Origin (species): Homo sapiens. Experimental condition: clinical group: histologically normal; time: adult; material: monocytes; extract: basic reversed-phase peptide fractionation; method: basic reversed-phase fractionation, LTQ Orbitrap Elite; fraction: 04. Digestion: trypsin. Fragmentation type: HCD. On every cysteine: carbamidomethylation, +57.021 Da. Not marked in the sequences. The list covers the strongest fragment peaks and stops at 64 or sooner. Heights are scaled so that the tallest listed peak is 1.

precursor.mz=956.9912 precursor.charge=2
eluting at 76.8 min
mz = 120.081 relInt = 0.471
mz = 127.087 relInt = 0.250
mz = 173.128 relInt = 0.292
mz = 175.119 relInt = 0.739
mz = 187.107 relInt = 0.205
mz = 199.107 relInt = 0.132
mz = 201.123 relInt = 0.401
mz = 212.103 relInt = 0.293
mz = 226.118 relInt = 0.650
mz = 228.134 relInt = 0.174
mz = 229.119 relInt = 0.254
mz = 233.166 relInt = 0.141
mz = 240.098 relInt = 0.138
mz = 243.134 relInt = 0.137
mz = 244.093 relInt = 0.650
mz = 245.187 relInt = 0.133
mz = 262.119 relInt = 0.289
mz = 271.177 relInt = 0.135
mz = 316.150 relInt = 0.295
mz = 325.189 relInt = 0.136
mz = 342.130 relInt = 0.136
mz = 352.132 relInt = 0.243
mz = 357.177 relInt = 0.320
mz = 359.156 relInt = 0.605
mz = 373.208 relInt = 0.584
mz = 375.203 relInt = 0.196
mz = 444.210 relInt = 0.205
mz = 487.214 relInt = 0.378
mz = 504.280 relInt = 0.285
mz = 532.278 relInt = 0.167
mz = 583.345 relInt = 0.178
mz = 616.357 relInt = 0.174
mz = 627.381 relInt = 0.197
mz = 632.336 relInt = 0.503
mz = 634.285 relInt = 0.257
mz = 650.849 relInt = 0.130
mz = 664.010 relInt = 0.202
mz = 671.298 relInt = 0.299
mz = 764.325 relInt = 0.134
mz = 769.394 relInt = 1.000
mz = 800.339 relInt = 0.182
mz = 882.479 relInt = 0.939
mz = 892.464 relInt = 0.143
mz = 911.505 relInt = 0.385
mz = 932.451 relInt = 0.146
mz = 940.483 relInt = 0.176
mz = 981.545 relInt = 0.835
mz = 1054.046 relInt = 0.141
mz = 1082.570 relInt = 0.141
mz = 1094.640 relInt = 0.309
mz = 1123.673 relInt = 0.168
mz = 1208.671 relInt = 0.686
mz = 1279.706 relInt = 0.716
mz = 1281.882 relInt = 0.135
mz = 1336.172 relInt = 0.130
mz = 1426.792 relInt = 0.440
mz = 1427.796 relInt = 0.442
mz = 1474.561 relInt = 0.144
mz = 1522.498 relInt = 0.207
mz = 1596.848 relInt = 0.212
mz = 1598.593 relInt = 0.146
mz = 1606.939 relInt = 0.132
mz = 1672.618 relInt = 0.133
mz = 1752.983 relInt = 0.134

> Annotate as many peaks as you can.
175.119 is y1; 504.280 is y4; 632.336 is y5; 769.394 is y6; 882.479 is y7; 981.545 is y8; 1094.640 is y9; 1208.671 is y10; 1279.706 is y11; 1426.792 is y12; 359.156 is b3; 487.214 is b4; 634.285 is b5; 932.451 is b8; 226.118 is b2-H2O; 173.128 is int TV-CO; 201.123 is int TV; 228.134 is int NL; 229.119 is int ID; 244.093 is int DQ; 357.177 is int IDQ; 120.081 is immonium F; 1427.796 is y12 isotope

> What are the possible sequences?
(+43.01)-SIDQFANLVLHQTVER
How sure: probable, 90%